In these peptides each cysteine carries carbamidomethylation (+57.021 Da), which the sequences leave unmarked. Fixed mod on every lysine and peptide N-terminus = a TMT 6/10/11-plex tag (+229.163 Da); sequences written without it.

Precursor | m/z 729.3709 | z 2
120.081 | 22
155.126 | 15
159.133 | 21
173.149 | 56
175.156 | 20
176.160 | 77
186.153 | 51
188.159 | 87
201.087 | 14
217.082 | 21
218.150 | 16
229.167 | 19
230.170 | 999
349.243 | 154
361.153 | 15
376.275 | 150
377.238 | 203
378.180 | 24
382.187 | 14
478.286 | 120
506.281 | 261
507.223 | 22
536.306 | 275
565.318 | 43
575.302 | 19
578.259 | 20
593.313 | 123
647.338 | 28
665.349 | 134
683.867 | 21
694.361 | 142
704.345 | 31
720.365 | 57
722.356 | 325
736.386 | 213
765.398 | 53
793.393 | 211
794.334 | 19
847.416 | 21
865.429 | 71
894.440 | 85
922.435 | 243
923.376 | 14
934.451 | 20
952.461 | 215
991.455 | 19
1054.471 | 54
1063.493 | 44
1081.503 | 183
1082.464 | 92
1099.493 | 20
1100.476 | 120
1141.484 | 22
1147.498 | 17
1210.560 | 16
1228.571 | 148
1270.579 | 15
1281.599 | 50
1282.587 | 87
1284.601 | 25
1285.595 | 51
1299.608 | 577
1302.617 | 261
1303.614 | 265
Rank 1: FESEAECK
Probability: 99%
PTMs: only the fixed ones | Formula: C57[13C]8H102N12[15N]2O21S | Calculated mass: 1456.7274 Da | Error: -0.1 ppm | Backbone bonds with an ion: 7 of 7 | Organism: Drosophila melanogaster | Order not shown by the fragments: none
Assigned peaks: 120.081 = F immonium, 201.087 = EA internal, 217.082 = ES internal, 230.170 = tag ion, 349.243 = a1+, 376.275 = y1+, 377.238 = b1+, 478.286 = a2+, 506.281 = b2+, 536.306 = y2+, 565.318 = a3+, 575.302 = b3-H2O+, 593.313 = b3+, 647.338 = y3-H2O+, 665.349 = y3+, 694.361 = a4+, 704.345 = b4-H2O+, 720.365 = parent-H2O++, 722.356 = b4+, 736.386 = y4+, 765.398 = a5+, 793.393 = b5+, 847.416 = y5-H2O+, 865.429 = y5+, 894.440 = a6+, 922.435 = b6+, 934.451 = y6-H2O+, 952.461 = y6+, 1054.471 = a7+, 1063.493 = y7-H2O+, 1081.503 = y7+, 1082.464 = b7+

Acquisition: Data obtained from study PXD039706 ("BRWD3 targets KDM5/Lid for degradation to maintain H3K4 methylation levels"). The sample was prepared from Drosophila melanogaster. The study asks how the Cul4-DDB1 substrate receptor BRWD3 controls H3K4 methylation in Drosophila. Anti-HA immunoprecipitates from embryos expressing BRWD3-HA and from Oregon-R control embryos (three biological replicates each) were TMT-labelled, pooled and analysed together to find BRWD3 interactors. Sample details: material: embryos; time: 18-24 h after egg laying; extract: anti-HA immunoprecipitation; mixed conditions: BRWD3-HA IP and Oregon-R control IP, 3 replicates each. The enzyme used for digestion was trypsin. Setup: Orbitrap Fusion, HCD.